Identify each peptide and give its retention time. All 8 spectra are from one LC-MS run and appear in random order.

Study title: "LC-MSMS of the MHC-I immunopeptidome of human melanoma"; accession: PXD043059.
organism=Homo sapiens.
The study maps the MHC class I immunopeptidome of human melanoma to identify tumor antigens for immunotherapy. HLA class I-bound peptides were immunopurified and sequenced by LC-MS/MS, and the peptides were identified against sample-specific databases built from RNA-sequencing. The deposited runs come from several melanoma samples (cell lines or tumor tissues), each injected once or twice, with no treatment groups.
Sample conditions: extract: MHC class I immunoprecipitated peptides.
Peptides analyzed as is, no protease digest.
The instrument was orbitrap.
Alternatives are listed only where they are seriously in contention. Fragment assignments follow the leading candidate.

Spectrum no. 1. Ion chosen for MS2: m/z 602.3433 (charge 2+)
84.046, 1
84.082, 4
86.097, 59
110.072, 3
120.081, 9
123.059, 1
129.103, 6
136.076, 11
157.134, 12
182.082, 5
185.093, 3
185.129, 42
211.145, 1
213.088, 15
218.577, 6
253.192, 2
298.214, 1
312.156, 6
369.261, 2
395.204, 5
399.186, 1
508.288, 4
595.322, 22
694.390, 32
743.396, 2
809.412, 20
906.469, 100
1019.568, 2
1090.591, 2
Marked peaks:
Imm-L/I: 86.097
Imm-Y: 136.076
a2: 157.134
y1: 182.082
internal-PD-CO: 185.093
b2: 185.129
internal-LP: 211.145
internal-PD: 213.088
b3: 298.214
internal-PDV: 312.156
y3: 395.204
internal-PDVS: 399.186
y4: 508.288
y5: 595.322
y6: 694.390
y7: 809.412
y8: 906.469
y10: 1090.591
Leading candidate: LALPDVSLGRY (prob. 99%)
Elution time: 88.5 minutes

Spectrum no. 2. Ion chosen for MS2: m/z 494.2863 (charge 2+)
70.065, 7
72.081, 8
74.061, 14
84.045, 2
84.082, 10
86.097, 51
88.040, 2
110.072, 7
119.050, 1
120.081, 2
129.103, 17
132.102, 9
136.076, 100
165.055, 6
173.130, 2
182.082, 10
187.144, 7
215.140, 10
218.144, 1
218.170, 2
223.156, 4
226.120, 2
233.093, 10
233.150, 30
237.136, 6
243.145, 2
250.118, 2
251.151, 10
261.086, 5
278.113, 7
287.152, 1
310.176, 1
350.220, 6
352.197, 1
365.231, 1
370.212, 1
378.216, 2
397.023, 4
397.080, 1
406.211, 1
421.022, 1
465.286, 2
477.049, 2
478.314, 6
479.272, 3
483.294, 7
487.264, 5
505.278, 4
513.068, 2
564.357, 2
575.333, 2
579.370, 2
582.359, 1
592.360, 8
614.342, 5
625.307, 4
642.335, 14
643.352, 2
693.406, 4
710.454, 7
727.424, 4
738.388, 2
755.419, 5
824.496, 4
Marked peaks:
Imm-V: 72.081
Imm-T: 74.061
Imm-K-NH3: 84.082
Imm-L/I: 86.097
Imm-H: 110.072
y1: 132.102
Imm-Y: 136.076
y2-H2O: 215.140
internal-HI-CO: 223.156
y2: 233.150
internal-VH: 237.136
internal-NK: 243.145
a2: 250.118
internal-HI: 251.151
b2-NH3: 261.086
b2: 278.113
internal-VHI: 350.220
internal-HIT: 352.197
internal-KVH: 365.231
b6++: 378.216
b3: 406.211
y4-H2O: 465.286
internal-KVHI: 478.314
internal-NKVH: 479.272
y4: 483.294
b4-H2O: 487.264
b4: 505.278
y5-H2O: 564.357
y5: 582.359
a5: 614.342
b5-NH3: 625.307
b5: 642.335
y6: 710.454
a6: 727.424
b6-NH3: 738.388
b6: 755.419
y7: 824.496
Leading candidate: YNKVHITL (prob. 99%)
Elution time: 54.5 minutes

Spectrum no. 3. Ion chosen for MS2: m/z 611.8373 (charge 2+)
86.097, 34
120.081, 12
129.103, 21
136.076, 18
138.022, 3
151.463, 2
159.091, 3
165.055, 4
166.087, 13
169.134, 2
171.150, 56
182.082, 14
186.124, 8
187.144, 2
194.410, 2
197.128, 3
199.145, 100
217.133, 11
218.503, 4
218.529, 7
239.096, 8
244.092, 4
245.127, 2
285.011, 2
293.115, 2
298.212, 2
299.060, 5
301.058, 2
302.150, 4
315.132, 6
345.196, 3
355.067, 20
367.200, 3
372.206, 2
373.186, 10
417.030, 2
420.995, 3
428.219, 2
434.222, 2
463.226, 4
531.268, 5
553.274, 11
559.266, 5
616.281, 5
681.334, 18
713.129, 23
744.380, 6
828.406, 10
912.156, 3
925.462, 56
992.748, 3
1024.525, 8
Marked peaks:
Imm-F: 120.081
Imm-Y: 136.076
Imm-W: 159.091
internal-VP-CO: 169.134
a2: 171.150
y1: 182.082
internal-GK: 186.124
internal-VP: 197.128
b2: 199.145
internal-PF-CO: 217.133
internal-PF: 245.127
b3: 298.212
internal-PFG: 302.150
y3: 367.200
internal-WGK: 372.206
internal-PFGA: 373.186
y8++: 463.226
y4: 553.274
internal-PFGAW: 559.266
y6: 681.334
y7: 828.406
y8: 925.462
y9: 1024.525
Leading candidate: VVVPFGAWGKY (prob. 99%)
Elution time: 92.0 minutes

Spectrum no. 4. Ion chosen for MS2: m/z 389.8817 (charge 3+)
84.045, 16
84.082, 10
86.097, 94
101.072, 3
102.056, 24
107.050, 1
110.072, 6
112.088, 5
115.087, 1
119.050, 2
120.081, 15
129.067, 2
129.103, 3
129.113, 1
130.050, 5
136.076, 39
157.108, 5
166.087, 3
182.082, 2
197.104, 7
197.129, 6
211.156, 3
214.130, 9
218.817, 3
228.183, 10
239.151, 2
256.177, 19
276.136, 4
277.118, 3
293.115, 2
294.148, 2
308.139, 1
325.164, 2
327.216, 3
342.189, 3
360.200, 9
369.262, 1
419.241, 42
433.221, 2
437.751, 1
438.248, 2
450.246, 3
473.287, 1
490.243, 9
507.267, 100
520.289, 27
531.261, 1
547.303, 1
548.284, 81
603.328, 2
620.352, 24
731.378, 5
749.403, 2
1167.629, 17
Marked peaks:
Imm-E-H2O: 84.045
Imm-L/I: 86.097
Imm-Q: 101.072
Imm-E: 102.056
Imm-R-NH3: 112.088
Imm-F: 120.081
a1: 129.113
Imm-Y: 136.076
y1: 166.087
internal-GR: 214.130
a2: 228.183
b2-NH3: 239.151
b2: 256.177
y2-H2O: 276.136
y2-NH3: 277.118
internal-YE: 293.115
y2: 294.148
internal-IGR: 327.216
internal-GRQ: 342.189
b3: 419.241
y3-NH3: 433.221
b7++: 437.751
y3: 450.246
y4-NH3: 490.243
y4: 507.267
a4: 520.289
b4-NH3: 531.261
b4: 548.284
y5-NH3: 603.328
y5: 620.352
y6-H2O: 731.378
y6: 749.403
p: 1167.629
Leading candidate: RVYEIGRQF (prob. 99%)
Elution time: 52.1 minutes

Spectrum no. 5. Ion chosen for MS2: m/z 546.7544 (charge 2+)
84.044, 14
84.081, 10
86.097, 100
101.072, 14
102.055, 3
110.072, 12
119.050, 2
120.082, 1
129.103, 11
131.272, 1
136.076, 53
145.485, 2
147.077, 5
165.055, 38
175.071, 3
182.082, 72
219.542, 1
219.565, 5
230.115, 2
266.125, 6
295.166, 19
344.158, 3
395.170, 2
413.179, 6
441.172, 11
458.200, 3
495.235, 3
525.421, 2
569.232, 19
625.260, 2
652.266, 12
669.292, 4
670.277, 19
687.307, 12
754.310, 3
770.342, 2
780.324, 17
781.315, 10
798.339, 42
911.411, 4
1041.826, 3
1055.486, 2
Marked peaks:
Imm-E-H2O: 84.044
Imm-L/I: 86.097
Imm-Q: 101.072
Imm-E: 102.055
Imm-H: 110.072
Imm-Y: 136.076
a2: 147.077
b2: 175.071
y1: 182.082
internal-QT: 230.115
internal-HQ: 266.125
y2: 295.166
internal-EHQ: 395.170
a4: 413.179
b4: 441.172
internal-HQTQ: 495.235
b5: 569.232
b6-H2O: 652.266
b6: 670.277
a7: 770.342
b7-H2O: 780.324
b7-NH3: 781.315
b7: 798.339
Leading candidate: SSEHQTQLY (prob. 99%)
Elution time: 36.7 minutes

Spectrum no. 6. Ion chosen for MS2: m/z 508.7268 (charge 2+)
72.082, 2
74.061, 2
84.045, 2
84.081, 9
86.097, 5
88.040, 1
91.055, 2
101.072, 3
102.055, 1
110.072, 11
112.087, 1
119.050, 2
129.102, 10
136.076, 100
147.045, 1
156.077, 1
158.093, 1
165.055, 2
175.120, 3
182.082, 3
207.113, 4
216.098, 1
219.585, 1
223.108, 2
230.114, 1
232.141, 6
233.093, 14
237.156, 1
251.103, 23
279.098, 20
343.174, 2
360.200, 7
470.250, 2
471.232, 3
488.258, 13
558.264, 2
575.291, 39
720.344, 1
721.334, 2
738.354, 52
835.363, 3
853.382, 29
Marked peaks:
Imm-Q-NH3: 84.045
Imm-D: 88.040
Imm-Q: 101.072
Imm-R-NH3: 112.087
Imm-Y: 136.076
y1-NH3: 158.093
y1: 175.120
internal-SQ: 216.098
y2: 232.141
a2: 251.103
b2: 279.098
y3-NH3: 343.174
y3: 360.200
y4-H2O: 470.250
y4-NH3: 471.232
y4: 488.258
y5-NH3: 558.264
y5: 575.291
y6-H2O: 720.344
y6-NH3: 721.334
y6: 738.354
y7-H2O: 835.363
y7: 853.382
Leading candidate: YDYSQQGR (prob. 99%)
Elution time: 26.4 minutes

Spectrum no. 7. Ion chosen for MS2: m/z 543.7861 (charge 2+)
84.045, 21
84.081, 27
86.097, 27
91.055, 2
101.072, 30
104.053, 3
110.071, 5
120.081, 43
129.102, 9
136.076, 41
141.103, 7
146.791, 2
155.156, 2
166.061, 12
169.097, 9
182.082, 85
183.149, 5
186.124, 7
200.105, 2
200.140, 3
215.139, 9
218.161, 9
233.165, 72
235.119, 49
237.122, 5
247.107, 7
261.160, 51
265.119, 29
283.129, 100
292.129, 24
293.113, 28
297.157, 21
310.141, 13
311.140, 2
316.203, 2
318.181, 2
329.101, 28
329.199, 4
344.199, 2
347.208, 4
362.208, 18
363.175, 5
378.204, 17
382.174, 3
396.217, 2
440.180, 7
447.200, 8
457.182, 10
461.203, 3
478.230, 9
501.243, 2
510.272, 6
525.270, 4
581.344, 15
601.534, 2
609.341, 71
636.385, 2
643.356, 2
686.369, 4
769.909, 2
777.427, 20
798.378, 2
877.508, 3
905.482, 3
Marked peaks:
Imm-Q-NH3: 84.045
Imm-K-NH3: 84.081
Imm-Q: 101.072
Imm-F: 120.081
Imm-Y: 136.076
y1: 182.082
b2: 200.140
y2-H2O: 292.129
y2-NH3: 293.113
internal-PAQ: 297.157
y2: 310.141
b3-H2O: 329.199
b3: 347.208
internal-AFY: 382.174
y4-NH3: 461.203
y4: 478.230
b4: 510.272
a5: 581.344
b5: 609.341
b7: 777.427
b8: 905.482
Leading candidate: KAFYVPAQY (prob. 99%)
Elution time: 64.7 minutes

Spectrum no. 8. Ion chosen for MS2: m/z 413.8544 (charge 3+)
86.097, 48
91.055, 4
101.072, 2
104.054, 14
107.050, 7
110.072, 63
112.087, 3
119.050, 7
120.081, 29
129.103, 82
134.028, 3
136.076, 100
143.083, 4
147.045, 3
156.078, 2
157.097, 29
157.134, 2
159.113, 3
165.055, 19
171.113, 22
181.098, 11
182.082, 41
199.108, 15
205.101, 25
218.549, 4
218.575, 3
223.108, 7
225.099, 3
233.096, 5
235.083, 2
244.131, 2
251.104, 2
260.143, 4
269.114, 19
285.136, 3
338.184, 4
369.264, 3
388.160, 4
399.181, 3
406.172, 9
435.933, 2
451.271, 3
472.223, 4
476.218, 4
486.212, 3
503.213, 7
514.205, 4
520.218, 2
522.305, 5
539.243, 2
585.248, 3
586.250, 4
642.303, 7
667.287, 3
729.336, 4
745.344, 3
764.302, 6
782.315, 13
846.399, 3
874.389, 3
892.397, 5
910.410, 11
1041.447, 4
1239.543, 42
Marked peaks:
Imm-M: 104.054
Imm-H: 110.072
Imm-F: 120.081
Imm-Y: 136.076
a2: 171.113
b2-H2O: 181.098
y1: 182.082
b2: 199.108
internal-TM-CO: 205.101
internal-HS: 225.099
internal-TM: 233.096
internal-KD: 244.131
y2-H2O: 251.104
internal-MK: 260.143
y2: 269.114
y3-H2O: 388.160
internal-FNH: 399.181
y3: 406.172
internal-TMKD: 476.218
internal-FNHS: 486.212
internal-DFNH: 514.205
y4: 520.218
y5: 667.287
y6-H2O: 764.302
y6: 782.315
y7-H2O: 892.397
y7: 910.410
y8: 1041.447
p: 1239.543
Leading candidate: PTMKDFNHSY (prob. 99%)
Elution time: 45.2 minutes